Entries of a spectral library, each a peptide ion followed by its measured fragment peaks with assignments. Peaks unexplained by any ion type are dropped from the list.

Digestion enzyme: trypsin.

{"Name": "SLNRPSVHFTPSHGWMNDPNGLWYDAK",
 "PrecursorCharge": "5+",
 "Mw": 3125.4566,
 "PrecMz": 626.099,
 "peakList": [[110.071, 57, "imm(H)"], [120.080, 36, "imm(F)"], [129.101, 39, "y1-H2O+"], [136.075, 11, "imm(Y)"], [147.112, 14, "y1+"], [159.091, 100, "imm(W)"], [201.123, 6, "b2+"], [212.102, 8, "internal PN"], [218.150, 24, "y2+"], [496.241, 21, "y4+"], [682.319, 39, "y5+"], [726.426, 18, "a7+"], [754.420, 35, "b7+"], [852.428, 11, "y7+"], [863.487, 18, "a8+"], [891.483, 44, "b8+"], [1038.546, 19, "b9+"], [1121.586, 7, "b10-H2O+"], [1139.596, 14, "b10+"], [1323.677, 10, "b12+"], [1499.746, 7, "b14-H2O+"], [1517.762, 20, "b14+"], [1675.847, 22, "a15+"], [1703.850, 11, "b15+"], [2063.955, 16, "b18+"]]}
Probability correct: 0.99